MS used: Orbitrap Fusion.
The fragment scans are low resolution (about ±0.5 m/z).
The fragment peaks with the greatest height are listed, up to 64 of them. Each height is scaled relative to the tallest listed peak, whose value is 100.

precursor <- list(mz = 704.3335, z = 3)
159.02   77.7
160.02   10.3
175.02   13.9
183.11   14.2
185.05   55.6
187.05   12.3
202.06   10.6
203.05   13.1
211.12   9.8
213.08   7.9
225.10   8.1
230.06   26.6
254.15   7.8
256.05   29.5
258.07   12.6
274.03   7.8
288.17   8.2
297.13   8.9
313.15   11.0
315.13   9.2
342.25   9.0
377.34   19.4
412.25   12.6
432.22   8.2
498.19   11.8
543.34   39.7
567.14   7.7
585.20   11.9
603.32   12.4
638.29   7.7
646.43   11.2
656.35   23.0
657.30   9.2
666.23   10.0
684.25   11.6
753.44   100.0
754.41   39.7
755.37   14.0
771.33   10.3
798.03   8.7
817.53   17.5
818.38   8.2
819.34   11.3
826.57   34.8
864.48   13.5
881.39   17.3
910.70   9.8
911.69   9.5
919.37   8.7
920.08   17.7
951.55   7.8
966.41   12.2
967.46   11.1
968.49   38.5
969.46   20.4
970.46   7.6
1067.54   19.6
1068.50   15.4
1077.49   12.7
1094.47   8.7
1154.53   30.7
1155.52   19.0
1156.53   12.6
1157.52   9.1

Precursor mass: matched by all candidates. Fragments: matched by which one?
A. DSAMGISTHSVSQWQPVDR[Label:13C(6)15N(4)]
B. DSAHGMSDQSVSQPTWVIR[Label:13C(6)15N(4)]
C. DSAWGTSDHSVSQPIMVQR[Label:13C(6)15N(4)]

C fits best. Matched b and y ions stand at 6 for A, 8 for B and 17 for C.

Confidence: 99%
Interpreted peaks:
* 159.02 = imm(W)
* 175.02 = a2
* 185.05 = y1
* 203.05 = b2
* 256.05 = b3-H2O
* 274.03 = b3
* 313.15 = y2
* 377.34 = y6++
* 412.25 = y3
* 543.34 = y4
* 638.29 = y5-H2O
* 646.43 = y11++
* 656.35 = y5
* 657.30 = y5 13C
* 666.23 = y18+++
* 753.44 = y6
* 754.41 = y6 13C
* 798.03 = y14++
* 817.53 = y15-H2O++
* 826.57 = y15++
* 864.48 = y7-NH3
* 881.39 = y7
* 919.37 = y16++
* 951.55 = y8-NH3
* 968.49 = y8
* 969.46 = y8 13C
* 1067.54 = y9
* 1068.50 = y9 13C
* 1154.53 = y10
* 1155.52 = y10 13C